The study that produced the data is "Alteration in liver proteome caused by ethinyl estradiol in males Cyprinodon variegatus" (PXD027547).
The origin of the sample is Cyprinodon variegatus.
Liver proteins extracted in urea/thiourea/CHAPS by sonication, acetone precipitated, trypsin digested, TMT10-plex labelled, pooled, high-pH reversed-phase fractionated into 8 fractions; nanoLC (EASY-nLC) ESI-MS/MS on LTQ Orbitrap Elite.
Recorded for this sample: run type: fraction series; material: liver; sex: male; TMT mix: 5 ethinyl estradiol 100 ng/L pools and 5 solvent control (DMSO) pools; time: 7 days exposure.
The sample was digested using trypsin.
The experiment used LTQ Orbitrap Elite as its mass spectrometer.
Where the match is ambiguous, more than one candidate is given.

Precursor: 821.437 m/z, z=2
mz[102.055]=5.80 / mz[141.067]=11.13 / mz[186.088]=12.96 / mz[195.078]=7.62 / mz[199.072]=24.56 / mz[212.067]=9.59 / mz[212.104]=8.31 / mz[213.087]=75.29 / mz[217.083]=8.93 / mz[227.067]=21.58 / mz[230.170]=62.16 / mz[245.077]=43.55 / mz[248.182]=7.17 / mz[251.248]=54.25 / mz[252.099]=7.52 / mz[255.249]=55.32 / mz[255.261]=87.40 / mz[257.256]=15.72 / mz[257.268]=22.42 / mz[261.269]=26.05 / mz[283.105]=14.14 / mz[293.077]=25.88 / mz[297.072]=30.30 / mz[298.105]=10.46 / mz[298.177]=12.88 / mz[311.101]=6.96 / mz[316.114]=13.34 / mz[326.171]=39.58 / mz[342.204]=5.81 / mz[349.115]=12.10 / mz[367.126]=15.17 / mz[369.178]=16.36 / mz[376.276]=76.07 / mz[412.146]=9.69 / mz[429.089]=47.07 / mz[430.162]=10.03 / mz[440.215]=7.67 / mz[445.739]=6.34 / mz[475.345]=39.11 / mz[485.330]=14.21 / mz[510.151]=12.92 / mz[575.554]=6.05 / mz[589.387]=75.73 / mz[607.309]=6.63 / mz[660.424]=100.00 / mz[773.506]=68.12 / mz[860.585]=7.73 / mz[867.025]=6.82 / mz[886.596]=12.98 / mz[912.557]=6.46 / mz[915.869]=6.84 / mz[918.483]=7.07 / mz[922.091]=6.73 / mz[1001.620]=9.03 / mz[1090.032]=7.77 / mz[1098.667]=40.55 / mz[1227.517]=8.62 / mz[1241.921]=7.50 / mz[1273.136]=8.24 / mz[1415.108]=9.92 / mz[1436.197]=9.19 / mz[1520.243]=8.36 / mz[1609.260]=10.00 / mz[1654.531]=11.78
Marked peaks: 102.055 -> a1, 217.083 -> a2, 227.067 -> b2-H2O, 230.170 -> cleaved tag, 245.077 -> b2, 298.105 -> b3-H2O, 316.114 -> b3, 326.171 -> PDI internal, 342.204 -> DIL internal, 376.276 -> y1, 412.146 -> b4-H2O, 430.162 -> b4, 440.215 -> NPDI internal, 475.345 -> y2, 589.387 -> y3, 660.424 -> y4, 773.506 -> y5, 886.596 -> y6, 1001.620 -> y7, 1098.667 -> y8
Sequence: EDANNPDILANVK(tmt) [99%]
Formula: C67[13C]4H117N18[15N]O25
Theoretical neutral mass: 1640.8573 Da
Intensity explained: 46%
Bonds covered: 11 of 12
Source protein: RRM domain-containing protein (A0A3Q2DX40)
Protein's organism: Cyprinodon variegatus